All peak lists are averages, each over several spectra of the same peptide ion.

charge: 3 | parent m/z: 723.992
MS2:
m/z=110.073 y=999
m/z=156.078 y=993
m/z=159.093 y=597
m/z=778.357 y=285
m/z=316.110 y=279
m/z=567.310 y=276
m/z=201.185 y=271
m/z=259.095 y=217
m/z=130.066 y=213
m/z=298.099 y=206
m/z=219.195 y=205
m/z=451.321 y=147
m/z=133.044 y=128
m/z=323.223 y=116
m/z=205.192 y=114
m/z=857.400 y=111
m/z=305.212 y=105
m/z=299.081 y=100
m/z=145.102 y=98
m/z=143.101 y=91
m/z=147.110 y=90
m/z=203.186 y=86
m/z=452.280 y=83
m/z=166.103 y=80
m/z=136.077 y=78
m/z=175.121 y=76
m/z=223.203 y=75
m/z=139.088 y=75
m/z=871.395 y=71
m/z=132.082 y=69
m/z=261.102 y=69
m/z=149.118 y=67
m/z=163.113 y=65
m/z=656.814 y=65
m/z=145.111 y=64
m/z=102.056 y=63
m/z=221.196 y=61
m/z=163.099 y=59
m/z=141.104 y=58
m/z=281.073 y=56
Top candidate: (itraq8)-FDFPDRDDENWLC(cam)H (secure)
Monoisotopic mass: 2168.9529 Da; Matched intensity: 60%; Protein: Succinate dehydrogenase flavoprotein subunit (sdhA, P0AC41); Protein's organism: Escherichia coli; Order taken from the database: F3-D8, E9-N10
Annotated peaks: immonium E 102.056; immonium H 110.073; immonium C(cam) 133.044; y1 156.078; immonium W 159.093; y2-H2O 298.099; tag ion 305.212; y2 316.110; b1 452.280; b2 567.310; b8^2 656.814; b10^2 778.357; b11^2 871.395

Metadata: This sample is of Escherichia coli origin. These are HCD spectra.